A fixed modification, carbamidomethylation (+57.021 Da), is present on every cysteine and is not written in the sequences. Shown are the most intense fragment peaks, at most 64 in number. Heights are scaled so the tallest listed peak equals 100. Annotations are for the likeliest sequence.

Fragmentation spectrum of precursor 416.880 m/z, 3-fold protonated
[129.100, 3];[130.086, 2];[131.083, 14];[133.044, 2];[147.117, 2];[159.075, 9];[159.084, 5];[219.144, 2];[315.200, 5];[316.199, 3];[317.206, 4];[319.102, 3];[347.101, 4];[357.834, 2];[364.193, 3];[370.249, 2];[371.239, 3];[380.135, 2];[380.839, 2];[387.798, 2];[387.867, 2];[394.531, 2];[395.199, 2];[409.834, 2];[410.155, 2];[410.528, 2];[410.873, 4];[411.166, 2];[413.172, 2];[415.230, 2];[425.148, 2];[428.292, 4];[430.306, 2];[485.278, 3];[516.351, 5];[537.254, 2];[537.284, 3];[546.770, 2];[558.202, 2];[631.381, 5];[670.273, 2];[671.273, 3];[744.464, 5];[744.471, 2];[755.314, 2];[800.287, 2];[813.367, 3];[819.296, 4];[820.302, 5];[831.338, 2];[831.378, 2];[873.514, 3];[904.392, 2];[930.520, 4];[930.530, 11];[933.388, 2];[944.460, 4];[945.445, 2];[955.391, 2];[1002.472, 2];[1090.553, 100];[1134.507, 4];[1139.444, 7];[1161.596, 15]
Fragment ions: 130.086 y1-NH3, 131.083 a2, 133.044 imm(C(cam)), 159.075 b2, 319.102 b3, 347.101 int CGE, 364.193 y9^3, 410.873 p-H2O^3, 516.351 y4, 631.381 y5, 744.464 y6, 873.514 y7, 930.530 y8, 1090.553 y9, 1161.596 y10
Proposed peptide: SACGELDKQIK
Conf.: 99%
Matched intensity: 59%
Bond coverage: 7 of 10
Neutral mass: 1247.618 Da
Order not fixed by the main ion series: K8-K11

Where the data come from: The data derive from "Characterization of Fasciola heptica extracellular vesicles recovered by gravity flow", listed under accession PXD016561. The biological material was derived from Fasciola hepatica. Sample conditions: material: extracellular vesicles from excretory-secretory products; time: adult stage, 5 h culture; extract: gravity flow dialysis isolation. Proteolytic enzyme: trypsin.